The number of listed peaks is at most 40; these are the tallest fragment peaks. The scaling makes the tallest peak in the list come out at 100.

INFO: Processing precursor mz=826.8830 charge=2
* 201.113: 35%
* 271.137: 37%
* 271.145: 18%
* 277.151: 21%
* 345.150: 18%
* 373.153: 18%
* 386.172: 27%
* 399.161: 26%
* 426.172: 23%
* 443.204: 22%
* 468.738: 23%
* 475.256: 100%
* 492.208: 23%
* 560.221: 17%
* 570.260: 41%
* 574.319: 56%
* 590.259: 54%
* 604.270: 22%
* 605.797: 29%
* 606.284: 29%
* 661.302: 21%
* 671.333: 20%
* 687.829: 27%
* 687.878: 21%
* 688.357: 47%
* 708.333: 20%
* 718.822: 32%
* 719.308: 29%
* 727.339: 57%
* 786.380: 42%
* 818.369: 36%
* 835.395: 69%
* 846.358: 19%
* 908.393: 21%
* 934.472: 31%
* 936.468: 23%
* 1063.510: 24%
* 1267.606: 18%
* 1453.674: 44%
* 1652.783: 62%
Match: AQADGFEVM[Oxidation]NVADAAK
Certainty: secure, 99%
Competing matches: none found
PTMs: oxidation on M9
Chemical formula: C69H109N19O26S
Theoretical neutral mass: 1651.7512 Da
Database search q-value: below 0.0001
Neutral mass: 1651.751 Da
Assignments:
- 475.256: y_5
- 574.319: y_6
- 688.357: y_7
- 835.395: y_8
- 934.472: y_9
- 1063.510: y_10
- 605.797: y_11(2+)
- 1267.606: y_12
- 1453.674: y_14
- 727.339: y_14(2+)
- 271.137: b_3
- 386.172: b_4
- 590.259: b_6
- 719.308: b_7
- 818.369: b_8
- 671.333: y_7-17
- 718.822: y_14-17(2+)
- 426.172: b_5-17

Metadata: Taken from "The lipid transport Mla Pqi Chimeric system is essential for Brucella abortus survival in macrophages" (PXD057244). The biological material was derived from Brucella abortus. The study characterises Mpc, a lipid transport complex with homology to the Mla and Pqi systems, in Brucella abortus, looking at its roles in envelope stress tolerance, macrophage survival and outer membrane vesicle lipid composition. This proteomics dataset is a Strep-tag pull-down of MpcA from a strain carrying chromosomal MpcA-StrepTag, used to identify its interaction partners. Conditions of this sample: material: cell lysate; extract: Strep-tag affinity pull-down of MpcA (MagStrep XT beads). Digestion of the proteins employed trypsin. MS instrument: timsTOF Pro.